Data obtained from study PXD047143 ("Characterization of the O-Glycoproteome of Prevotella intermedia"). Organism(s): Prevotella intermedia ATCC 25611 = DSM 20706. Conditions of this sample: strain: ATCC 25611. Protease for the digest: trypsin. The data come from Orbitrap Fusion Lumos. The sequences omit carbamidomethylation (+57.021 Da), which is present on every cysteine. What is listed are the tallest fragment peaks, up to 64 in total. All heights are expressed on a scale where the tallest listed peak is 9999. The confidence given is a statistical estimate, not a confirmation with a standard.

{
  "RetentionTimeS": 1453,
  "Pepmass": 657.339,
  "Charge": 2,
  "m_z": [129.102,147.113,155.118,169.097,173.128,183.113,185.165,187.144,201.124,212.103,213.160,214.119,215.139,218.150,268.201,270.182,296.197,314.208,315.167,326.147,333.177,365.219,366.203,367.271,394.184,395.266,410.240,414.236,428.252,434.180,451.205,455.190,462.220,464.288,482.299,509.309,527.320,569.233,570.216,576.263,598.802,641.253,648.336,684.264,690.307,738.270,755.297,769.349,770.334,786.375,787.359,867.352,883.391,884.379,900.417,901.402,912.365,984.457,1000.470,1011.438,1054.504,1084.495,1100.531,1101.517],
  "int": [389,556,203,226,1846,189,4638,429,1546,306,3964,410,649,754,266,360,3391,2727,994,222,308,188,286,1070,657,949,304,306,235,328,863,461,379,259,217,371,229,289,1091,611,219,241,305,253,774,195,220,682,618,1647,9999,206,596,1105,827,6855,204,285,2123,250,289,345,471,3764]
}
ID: VLTVNPNNEN[Deamidated]AK
Conf.: very strong, 98%
Chemical formula: C55H92N16O21
Intensity explained: 83%
Cleavages seen: 10 of 11
Peak assignments: 129.102 = y1-18; 147.113 = y1; 185.165 = a2; 187.144 = internal LT-28; 201.124 = y2-17; 212.103 = internal NP; 213.160 = b2; 214.119 = internal VN; 215.139 = internal LT; 218.150 = y2; 296.197 = b3-18; 314.208 = b3; 315.167 = y3-18; 326.147 = internal NPN; 333.177 = y3; 394.184 = y7(2+); 395.266 = b4-18; 428.252 = internal LTVN; 451.205 = y8(2+); 455.190 = internal PNNE; 462.220 = y4; 509.309 = b5-18; 527.320 = b5; 570.216 = internal PNNEN[Deamidated]; 576.263 = y5; 598.802 = y11-18(2+); 641.253 = internal PNNEN[Deamidated]A; 648.336 = parent-18(2+); 690.307 = y6; 769.349 = y7-18; 770.334 = y7-17; 787.359 = y7; 883.391 = y8-18; 884.379 = y8-17; 901.402 = y8; 1000.470 = y9; 1084.495 = y10-17; 1101.517 = y10